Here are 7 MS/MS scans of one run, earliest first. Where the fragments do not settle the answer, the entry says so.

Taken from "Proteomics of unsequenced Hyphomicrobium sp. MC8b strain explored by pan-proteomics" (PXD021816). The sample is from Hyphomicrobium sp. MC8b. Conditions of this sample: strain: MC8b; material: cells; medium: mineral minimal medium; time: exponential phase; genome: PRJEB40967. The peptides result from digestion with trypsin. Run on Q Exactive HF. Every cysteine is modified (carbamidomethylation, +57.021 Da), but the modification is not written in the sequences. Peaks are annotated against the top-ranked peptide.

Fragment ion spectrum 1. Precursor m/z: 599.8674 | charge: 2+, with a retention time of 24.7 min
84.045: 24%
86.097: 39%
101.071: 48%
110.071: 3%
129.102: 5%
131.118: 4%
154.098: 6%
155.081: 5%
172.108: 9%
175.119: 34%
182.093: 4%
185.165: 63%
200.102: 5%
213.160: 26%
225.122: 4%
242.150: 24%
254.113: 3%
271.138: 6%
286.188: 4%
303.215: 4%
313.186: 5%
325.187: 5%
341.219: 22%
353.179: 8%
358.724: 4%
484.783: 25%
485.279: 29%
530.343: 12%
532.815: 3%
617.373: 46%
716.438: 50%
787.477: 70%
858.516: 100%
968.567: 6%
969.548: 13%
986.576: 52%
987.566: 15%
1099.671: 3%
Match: unassigned

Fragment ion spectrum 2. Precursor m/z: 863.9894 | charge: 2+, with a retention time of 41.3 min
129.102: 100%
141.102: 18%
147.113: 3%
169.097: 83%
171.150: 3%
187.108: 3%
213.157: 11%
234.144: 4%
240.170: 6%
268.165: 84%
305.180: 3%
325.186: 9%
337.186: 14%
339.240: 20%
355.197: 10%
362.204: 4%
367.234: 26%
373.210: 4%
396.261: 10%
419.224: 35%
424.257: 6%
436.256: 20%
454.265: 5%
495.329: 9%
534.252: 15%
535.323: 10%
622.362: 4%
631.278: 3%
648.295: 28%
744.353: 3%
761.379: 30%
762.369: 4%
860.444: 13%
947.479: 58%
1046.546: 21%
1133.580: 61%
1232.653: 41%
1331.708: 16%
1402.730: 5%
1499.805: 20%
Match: unidentified

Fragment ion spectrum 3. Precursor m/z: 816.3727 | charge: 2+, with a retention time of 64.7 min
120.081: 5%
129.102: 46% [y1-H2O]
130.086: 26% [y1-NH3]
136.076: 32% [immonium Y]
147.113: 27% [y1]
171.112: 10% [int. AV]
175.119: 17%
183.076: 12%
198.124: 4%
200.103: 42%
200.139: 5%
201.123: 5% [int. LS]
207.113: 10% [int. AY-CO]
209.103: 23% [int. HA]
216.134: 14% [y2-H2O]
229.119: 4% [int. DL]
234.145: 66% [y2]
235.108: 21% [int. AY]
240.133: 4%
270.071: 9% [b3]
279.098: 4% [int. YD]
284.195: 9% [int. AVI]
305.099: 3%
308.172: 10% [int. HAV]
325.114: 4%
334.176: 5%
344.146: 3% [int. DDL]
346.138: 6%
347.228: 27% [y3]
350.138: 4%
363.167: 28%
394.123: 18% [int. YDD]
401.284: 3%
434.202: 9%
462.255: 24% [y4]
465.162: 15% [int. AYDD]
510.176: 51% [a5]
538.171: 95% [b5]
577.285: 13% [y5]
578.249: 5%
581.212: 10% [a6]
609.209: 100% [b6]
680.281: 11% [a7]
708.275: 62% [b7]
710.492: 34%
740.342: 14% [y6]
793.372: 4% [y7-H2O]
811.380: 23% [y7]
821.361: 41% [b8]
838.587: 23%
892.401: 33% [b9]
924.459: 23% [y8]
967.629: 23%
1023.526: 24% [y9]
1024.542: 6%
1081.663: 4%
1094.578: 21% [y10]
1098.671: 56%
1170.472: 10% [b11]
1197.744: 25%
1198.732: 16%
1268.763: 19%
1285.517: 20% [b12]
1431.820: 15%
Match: DN[Ammonia-loss]GMHAVIAYDDLSK
Posterior probability: 70%
Lower-ranked matches: none

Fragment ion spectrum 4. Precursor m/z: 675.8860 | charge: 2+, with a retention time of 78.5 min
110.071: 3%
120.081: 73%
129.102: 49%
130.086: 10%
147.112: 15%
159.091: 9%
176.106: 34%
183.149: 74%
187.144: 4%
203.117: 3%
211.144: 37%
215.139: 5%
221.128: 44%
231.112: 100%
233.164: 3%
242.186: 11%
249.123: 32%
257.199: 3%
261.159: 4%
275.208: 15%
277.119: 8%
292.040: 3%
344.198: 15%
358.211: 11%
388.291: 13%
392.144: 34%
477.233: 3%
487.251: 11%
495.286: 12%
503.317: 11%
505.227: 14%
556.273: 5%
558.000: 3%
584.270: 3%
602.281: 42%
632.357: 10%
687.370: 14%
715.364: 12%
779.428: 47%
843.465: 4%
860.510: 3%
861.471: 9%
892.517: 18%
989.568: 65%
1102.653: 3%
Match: unknown

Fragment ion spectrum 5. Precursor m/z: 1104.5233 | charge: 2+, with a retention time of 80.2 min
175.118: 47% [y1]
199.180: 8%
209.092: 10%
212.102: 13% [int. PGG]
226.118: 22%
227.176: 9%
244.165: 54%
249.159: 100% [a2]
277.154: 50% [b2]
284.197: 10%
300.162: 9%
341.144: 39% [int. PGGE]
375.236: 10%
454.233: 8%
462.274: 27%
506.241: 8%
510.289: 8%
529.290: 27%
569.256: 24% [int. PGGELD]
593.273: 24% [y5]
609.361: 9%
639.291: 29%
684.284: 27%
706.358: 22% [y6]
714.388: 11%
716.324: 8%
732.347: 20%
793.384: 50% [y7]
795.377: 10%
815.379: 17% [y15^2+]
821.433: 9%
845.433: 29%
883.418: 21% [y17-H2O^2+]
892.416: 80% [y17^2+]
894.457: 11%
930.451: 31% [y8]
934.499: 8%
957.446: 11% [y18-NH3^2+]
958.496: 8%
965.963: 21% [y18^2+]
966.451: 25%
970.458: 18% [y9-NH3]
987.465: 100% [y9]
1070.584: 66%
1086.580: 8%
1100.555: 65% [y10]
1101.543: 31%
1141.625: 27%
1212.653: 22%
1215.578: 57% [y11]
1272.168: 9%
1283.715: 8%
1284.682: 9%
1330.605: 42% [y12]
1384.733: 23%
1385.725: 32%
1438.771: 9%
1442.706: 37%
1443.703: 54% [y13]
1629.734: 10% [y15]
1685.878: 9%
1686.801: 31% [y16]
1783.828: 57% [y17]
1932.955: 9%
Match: YIFPGGELDDIGHSIAAM[Oxidation]ER isolated at M+1
Posterior probability: 99%
Lower-ranked matches: none
Chemical formula: C97H147N25O32S
Monoisotopic mass: 2206.0365 Da
From protein: Cyclopropane-fatty-acyl-phospholipid synthase (SAMN04488557_4119, A0A1I7NWW7)

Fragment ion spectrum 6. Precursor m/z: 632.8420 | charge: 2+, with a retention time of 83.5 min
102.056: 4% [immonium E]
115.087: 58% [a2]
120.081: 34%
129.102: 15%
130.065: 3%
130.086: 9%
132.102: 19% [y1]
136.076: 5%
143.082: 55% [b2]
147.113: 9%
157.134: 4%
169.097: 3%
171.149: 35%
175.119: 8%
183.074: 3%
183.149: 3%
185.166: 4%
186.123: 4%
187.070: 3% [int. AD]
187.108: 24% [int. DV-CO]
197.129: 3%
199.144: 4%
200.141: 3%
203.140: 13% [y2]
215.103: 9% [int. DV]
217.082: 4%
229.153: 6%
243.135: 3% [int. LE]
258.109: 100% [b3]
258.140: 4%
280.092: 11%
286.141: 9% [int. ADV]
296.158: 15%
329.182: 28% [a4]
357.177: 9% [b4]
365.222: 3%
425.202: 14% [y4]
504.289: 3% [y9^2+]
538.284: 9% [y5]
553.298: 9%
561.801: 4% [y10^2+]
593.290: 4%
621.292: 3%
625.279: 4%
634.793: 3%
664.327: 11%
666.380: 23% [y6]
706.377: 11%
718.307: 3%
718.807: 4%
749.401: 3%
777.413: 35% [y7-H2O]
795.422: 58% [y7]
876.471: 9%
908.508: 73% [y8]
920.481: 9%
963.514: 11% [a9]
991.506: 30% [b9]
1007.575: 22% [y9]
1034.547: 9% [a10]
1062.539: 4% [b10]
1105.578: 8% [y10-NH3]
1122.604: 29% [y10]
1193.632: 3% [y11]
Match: AADVLEKIEAAL, carrying a sodium ion in place of a proton (+21.982 Da) at an undetermined site
Posterior probability: 90%
Lower-ranked matches: none
From protein: Formylmethanofuran dehydrogenase, subunit B (SAMN04488557_3753, A0A1I7NVC1)

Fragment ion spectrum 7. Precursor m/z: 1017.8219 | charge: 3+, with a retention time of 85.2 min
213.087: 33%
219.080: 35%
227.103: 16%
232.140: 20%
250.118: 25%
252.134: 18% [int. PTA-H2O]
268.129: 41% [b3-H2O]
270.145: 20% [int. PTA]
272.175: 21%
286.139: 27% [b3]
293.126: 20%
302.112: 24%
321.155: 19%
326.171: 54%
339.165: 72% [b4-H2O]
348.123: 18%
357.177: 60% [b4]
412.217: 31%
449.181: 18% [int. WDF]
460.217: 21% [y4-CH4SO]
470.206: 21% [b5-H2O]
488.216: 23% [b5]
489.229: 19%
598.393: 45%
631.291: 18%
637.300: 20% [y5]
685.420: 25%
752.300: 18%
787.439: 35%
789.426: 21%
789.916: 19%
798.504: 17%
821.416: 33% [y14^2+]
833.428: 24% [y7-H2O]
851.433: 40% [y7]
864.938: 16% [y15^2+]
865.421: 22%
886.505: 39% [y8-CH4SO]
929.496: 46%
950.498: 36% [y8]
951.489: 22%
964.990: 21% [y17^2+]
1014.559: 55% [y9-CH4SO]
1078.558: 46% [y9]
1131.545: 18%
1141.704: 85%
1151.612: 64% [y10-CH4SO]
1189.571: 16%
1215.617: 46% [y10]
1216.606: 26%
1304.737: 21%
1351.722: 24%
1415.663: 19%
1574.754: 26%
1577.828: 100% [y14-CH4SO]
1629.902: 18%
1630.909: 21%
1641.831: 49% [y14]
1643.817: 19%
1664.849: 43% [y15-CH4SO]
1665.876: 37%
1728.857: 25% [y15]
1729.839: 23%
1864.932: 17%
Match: SPTAMWDFWSLSPESLHQVTILM[Oxidation]SDR isolated at M+1
Posterior probability: 90%
Lower-ranked matches: none
Chemical formula: C136H204N34O42S2
Monoisotopic mass: 3049.4314 Da
From protein: catalase (SAMN04488557_0766, A0A1I7MYH2)